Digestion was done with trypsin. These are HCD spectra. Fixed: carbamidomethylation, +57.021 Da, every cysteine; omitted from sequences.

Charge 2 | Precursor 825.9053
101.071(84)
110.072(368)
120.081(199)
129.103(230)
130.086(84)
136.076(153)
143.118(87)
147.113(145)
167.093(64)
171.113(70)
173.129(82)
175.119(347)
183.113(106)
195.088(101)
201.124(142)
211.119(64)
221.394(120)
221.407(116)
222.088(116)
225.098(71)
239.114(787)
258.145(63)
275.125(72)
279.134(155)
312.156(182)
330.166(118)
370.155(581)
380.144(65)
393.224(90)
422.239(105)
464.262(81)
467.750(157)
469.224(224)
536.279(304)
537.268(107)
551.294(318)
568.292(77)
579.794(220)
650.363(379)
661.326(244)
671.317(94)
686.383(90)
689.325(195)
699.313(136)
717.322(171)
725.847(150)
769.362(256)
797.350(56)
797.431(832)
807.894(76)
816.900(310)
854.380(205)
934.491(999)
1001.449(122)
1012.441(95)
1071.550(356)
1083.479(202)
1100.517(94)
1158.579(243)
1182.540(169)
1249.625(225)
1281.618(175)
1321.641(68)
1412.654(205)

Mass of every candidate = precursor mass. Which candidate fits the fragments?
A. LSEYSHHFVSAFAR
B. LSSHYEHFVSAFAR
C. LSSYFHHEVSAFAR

Which one? A, LSEYSHHFVSAFAR.

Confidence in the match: 0.99
Matched peaks: y1 = 175.119, y3 = 393.224, y4 = 464.262, y5 = 551.294, y6 = 650.363, y7 = 797.431, y8 = 934.491, y8²⁺ = 467.750, y9 = 1071.550, y9²⁺ = 536.279, y10 = 1158.579, y10²⁺ = 579.794, y11 = 1321.641, y11²⁺ = 661.326, y12²⁺ = 725.847, y13²⁺ = 769.362, b2 = 201.124, b3 = 330.166, b6 = 717.322, b7 = 854.380, b8 = 1001.449, b9 = 1100.517, b2-H2O = 183.113, b3-H2O = 312.156, b6-H2O = 699.313, a2 = 173.129, a6 = 689.325, precursor-H2O²⁺ = 816.900, SH internal = 225.098, VSA internal = 258.145, HH internal = 275.125, SEY internal = 380.144, imm. H = 110.072, imm. F = 120.081, imm. Y = 136.076